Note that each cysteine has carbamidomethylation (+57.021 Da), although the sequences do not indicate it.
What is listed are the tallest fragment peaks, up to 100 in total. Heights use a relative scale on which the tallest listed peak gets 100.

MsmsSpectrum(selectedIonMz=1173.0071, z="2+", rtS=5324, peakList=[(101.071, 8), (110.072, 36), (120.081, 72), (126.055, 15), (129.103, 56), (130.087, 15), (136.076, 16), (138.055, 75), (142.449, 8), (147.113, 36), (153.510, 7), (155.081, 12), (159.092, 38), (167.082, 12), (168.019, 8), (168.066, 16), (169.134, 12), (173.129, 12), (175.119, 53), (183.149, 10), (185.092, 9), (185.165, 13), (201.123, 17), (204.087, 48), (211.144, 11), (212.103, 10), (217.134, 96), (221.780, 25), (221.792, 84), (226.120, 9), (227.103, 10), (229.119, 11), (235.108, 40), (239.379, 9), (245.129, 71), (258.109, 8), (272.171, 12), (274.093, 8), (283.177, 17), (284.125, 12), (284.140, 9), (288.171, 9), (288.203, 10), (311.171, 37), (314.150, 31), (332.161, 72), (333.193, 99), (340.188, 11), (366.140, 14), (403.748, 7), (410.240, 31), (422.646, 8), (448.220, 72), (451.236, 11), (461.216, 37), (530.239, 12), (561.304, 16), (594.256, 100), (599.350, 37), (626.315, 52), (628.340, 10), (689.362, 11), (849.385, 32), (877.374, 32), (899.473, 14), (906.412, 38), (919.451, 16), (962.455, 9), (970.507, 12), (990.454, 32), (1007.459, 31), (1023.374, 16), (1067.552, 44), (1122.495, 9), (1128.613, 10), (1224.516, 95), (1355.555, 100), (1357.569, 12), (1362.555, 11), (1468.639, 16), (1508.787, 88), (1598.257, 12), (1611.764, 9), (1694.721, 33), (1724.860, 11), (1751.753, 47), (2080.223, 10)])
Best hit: PFSFDGPEIMGCTGCQIDWK, near certain, 99%
Elemental formula: C103H149N25O32S3
Error: +1.4 ppm
Cleavages seen: 15 of 19
Neutral mass: 2344.000 Da
Interpreted peaks:
- Imm-Q, 101.07
- Imm-F, 120.08
- y1-H2O, 129.10
- y1-NH3, 130.09
- y1, 147.11
- int(GP), 155.08
- Imm-W, 159.09
- int(ID-CO), 201.12
- a2, 217.13
- int(PE), 227.10
- int(ID), 229.12
- int(FS), 235.11
- b2, 245.13
- int(GPE), 284.13
- b3-H2O, 314.15
- b3, 332.16
- y2, 333.19
- int(PEI), 340.19
- y3, 448.22
- b4-H2O, 461.22
- y4, 561.30
- b5, 594.26
- y5, 689.36
- y6, 849.39
- b8, 877.37
- y7, 906.41
- b9, 990.45
- y8, 1007.46
- y10, 1224.52
- y11, 1355.56
- y12, 1468.64
- y14, 1694.72
- y15, 1751.75
Probable second peptide in the scan: IVPGGVVTDPEALQAPNVDWLR [z=2] - y1 175.12, y2 288.20, y7 899.47, y8 970.51, y13 1508.79, y15 1724.86

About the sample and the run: Sampled organism(s): Homo sapiens. Sample conditions: material: kidney tissue; method: LC-MS/MS, Q Exactive HF. Fragmentation method: HCD.